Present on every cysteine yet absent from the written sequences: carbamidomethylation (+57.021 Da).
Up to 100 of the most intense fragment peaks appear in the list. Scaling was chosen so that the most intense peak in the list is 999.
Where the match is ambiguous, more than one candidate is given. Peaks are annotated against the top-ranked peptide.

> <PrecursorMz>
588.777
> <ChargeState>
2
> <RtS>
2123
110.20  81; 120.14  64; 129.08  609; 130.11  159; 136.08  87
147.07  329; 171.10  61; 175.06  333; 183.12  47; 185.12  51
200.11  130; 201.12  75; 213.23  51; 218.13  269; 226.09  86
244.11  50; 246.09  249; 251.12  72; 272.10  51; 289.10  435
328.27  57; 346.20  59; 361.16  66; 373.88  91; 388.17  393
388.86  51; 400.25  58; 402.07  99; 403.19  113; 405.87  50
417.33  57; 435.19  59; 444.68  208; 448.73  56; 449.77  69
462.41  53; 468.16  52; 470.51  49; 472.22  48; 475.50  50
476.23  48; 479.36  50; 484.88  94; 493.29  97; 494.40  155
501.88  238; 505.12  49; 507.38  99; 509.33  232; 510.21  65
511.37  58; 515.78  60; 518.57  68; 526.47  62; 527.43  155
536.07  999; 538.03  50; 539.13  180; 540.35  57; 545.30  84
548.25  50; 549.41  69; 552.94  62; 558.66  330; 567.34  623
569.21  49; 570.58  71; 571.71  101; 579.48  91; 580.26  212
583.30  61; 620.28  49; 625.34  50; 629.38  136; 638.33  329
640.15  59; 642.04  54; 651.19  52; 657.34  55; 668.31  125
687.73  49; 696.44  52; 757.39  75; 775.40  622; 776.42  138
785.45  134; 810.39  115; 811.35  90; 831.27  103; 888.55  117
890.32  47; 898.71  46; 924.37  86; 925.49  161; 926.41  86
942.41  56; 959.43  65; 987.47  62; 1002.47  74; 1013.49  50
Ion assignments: y2 +AK at 218.13; y3 +Q at 346.20; y4 +Y at 509.33; y5 +E at 638.33; y6 +H at 775.40; y6^2 at 388.17; y7 +I at 888.55; y7^2 at 444.68; y8^2 +N at 501.88; b1 +(+43.01)-M at 175.06; b2 +N at 289.10; b3 +I at 402.07; b4 +H at 539.13; b5 +E at 668.31; b6 +Y at 831.27; b7 +Q at 959.43; y1-18 at 129.08; y2-18 at 200.11; y3-18 at 328.27; y5-18 at 620.28; y6-18 at 757.39; b2-17 at 272.10; b5-17 at 651.19; b7-17 at 942.41; b8-17 at 1013.49; a1 or y1 at 147.07; H immonium at 110.20; Y immonium at 136.08; y4 13C at 510.21; y6 13C at 776.42
Call: (+43.01)-MNIHEYQAK
ID confidence: 90%
Alternatives: nothing close
Modifications: carbamylation on the N-terminus
Chemical formula: C50H77N15O16S
Calculated mass: 1175.5393 Da
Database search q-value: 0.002

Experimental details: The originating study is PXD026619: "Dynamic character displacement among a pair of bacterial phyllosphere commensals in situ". The study covers Rhizobium sp. Leaf68 and Sphingomonas sp. Leaf257. Peptides were produced with trypsin as the protease. These are HCD spectra acquired on Orbitrap Fusion. Fragment tolerance: 0.5 m/z.